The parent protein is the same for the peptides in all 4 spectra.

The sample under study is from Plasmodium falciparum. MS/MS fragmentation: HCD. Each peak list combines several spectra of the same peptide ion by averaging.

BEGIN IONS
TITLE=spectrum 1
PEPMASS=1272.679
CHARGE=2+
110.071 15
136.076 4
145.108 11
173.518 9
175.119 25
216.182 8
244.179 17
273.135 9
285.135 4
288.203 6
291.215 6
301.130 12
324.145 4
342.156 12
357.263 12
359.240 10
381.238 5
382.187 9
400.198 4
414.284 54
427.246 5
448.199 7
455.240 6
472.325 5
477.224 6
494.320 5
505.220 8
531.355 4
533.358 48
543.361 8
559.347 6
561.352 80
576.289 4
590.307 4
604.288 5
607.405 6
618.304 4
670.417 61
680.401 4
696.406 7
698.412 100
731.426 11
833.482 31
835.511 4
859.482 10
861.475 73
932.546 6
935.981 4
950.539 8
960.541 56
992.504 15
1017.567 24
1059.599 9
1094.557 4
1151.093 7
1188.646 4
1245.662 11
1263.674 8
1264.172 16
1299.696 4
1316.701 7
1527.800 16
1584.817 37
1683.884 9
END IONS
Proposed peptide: [+144.1021]-VIGFHYVGPNAGEVTQGMALALR - 0.99
Assigned peaks:
ion	m/z
b5	698.412
b4	561.352
b6	861.475
a5	670.417
b7	960.541
b3	414.284
a4	533.358
b14	1584.817
a6	833.482
y1	175.119
b8	1017.567
b1	244.179
prec-NH3^2+	1264.172
y15	1527.800
y19^2+	992.504
Imm-H	110.071
int GFH	342.156
b2	357.263
int HY	301.130
y7	731.426
whole tag	145.108
y12	1245.662
y8	859.482
y3	359.240
int HY-CO	273.135
y10	1059.599
y17	1683.884
a1	216.182
y5	543.361
int GFHY	505.220
prec-H2O^2+	1263.674
y13	1316.701
y22^2+	1151.093
int FHY	448.199
a7	932.546
int IGFH	455.240
y2	288.203
y4	472.325
y11	1188.646
b5-H2O	680.401
int FH	285.135
b11	1299.696
Imm-Y	136.076
b17^2+	935.981
int HYV	400.198
y21^2+	1094.557

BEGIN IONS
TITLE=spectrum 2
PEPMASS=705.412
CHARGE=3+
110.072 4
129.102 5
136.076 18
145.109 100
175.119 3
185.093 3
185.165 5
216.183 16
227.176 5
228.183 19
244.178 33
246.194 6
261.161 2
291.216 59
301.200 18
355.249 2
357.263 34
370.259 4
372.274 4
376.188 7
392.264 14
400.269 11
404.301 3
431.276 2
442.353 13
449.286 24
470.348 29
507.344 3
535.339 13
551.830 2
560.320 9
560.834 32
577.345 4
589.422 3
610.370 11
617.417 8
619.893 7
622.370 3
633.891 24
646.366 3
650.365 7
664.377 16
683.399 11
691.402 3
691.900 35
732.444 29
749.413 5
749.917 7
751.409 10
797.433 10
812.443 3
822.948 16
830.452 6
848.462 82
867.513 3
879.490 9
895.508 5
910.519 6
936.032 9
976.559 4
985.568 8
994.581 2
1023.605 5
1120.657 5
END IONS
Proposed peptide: [+144.1021]-VLLFDYVK[+144.1021]PSSQGTK[+144.1021] - 0.99
Assigned peaks:
ion	m/z
whole tag	145.109
y7	848.462
y1	291.216
y10^2+	691.900
b2	357.263
b1	244.178
y8^2+	560.834
b3	470.348
b5	732.444
b8^2+	633.891
y3	449.286
Imm-Y	136.076
a1	216.183
y12^2+	822.948
y5	664.377
y2	392.264
a3	442.353
int YVK[+144.1021]	535.339
y9^2+	610.370
y6	751.409
y13^2+	879.490
y14^2+	936.032
y4-NH3	560.320
b4	617.417
int LFD	376.188
y11^2+ isotope	749.917
int DYVK[+144.1021]	650.365
y7-H2O	830.452
y11^2+	749.413
int LL	227.176
y8	1120.657
b6	895.508
y4	577.345
int VK[+144.1021]	372.274
int K[+144.1021]P	370.259
b7-H2O	976.559
y5-H2O	646.366
a4	589.422
a6	867.513
int PS	185.093
int LF	261.161
b7	994.581
y3-H2O	431.276
y8-H2O^2+	551.830

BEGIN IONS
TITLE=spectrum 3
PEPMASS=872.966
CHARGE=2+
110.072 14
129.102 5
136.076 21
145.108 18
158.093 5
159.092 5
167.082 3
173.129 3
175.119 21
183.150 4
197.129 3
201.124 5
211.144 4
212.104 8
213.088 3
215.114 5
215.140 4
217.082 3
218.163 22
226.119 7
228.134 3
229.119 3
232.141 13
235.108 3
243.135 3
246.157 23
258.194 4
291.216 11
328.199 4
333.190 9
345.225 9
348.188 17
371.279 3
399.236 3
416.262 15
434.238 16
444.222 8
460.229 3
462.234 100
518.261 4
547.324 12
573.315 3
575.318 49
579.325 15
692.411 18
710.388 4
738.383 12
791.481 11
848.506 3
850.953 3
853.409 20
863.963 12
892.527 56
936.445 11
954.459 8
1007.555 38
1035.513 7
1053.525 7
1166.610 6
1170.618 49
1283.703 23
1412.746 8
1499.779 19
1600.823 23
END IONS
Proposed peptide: [+144.1021]-TSELYDTVLYAIGR - 0.99
Assigned peaks:
ion	m/z
b3	462.234
y8	892.527
y10	1170.618
b4	575.318
y9	1007.555
y11	1283.703
b1	246.157
a1	218.163
Imm-Y	136.076
y1	175.119
b6	853.409
y13	1499.779
whole tag	145.108
y6	692.411
int LYA	348.188
a3	434.238
y5	579.325
y4	416.262
y2	232.141
a4	547.324
b5	738.383
prec-H2O^2+	863.963
y7	791.481
b7-H2O	936.445
b2	333.190
y3	345.225
b3-H2O	444.222
y12	1412.746
b7	954.459
b8	1053.525
b8-H2O	1035.513
b9	1166.610
y1-NH3	158.093
y2-NH3	215.114
int TV	201.124
a5	710.388
y3-NH3	328.199
int EL-CO	215.140
int YA	235.108
int SE	217.082
int TV-CO	173.129
y4-NH3	399.236
int EL	243.135

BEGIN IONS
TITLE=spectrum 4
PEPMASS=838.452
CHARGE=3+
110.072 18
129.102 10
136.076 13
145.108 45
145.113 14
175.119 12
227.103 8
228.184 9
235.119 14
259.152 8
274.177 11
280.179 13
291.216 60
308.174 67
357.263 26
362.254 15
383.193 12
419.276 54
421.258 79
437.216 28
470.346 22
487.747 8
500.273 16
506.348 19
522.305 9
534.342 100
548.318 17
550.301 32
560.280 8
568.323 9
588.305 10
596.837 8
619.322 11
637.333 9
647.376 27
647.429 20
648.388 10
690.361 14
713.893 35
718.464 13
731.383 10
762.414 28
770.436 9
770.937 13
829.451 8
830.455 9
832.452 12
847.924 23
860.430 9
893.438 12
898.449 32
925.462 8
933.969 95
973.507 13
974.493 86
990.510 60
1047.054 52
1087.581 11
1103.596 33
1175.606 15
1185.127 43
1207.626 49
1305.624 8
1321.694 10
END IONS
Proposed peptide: [+144.1021]-YILIATGC[+57.0215]RPHIPDDVEGAK[+144.1021] - 0.99
Assigned peaks:
ion	m/z
b3	534.342
y8	974.493
b2	421.258
b1	308.174
y17^2+	990.510
y1	291.216
y3	419.276
y18^2+	1047.054
whole tag	145.108
b11^2+	713.893
y19^2+	1103.596
y15^2+	898.449
y6	762.414
y14^2+	847.924
b4	647.429
a3	506.348
Imm-H	110.072
y4	548.318
y2	362.254
int PH	235.119
a1	280.179
b5	718.464
b12^2+ isotope	770.937
Imm-Y	136.076
prec-H2O^3+	832.452
y9	1087.581
y11	1321.694
b12^2+	770.436
int PHIPD	560.280
b9^2+	596.837
y8^2+	487.747

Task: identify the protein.
Thioredoxin reductase (TRXR, P61076).

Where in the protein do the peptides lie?
VLLFDYVKPSSQGTK (143-157), YILIATGCRPHIPDDVEGAK (263-282), TSELYDTVLYAIGR (379-392), VIGFHYVGPNAGEVTQGMALALR (548-570).

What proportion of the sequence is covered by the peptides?
Together they cover 72 out of 617 residues (12%).